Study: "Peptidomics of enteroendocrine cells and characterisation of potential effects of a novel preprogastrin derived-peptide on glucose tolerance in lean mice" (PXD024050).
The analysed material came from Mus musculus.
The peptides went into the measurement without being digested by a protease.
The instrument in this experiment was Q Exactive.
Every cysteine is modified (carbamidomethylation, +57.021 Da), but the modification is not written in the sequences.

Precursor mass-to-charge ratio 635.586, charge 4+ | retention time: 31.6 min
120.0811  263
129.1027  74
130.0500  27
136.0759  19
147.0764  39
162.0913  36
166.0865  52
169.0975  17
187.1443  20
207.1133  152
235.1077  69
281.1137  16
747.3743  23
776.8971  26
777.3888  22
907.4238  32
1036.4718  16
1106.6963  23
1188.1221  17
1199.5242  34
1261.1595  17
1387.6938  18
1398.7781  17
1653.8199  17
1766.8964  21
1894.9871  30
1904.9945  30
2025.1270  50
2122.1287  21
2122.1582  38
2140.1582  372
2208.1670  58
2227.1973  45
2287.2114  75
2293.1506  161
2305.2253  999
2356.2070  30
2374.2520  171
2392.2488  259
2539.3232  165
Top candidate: FSPANKKLTPKKYEGGRELNDF
Match probability: 99%
Alternative assignments: none
Molecular formula: C115H179N31O34 | Monoisotopic mass: 2538.3231 Da | Cleavages seen: 12 of 21 | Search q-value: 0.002 | Source protein: Protein disulfide-isomerase A3 (Pdia3, P27773) | Species: Mus musculus | Neutral mass: 2538.315 Da | Order taken from the database: A4-K6, P10-K12, G15-N20
Fragment ions: y20 2305.23, imm. F 120.08, y21 2392.25, b21 2374.25, p 2539.32, a2 207.11, y20-H2O 2287.21, b2 235.11, y19 2208.17, y1 166.09, y10 1199.52, y8 907.42, y16 1894.99, b21-H2O 2356.21, y13++ 776.90, y15 1766.90, imm. Y 136.08, y21-NH3++ 1188.12, y14 1653.82, internal PA 169.10, y9 1036.47, y2 281.11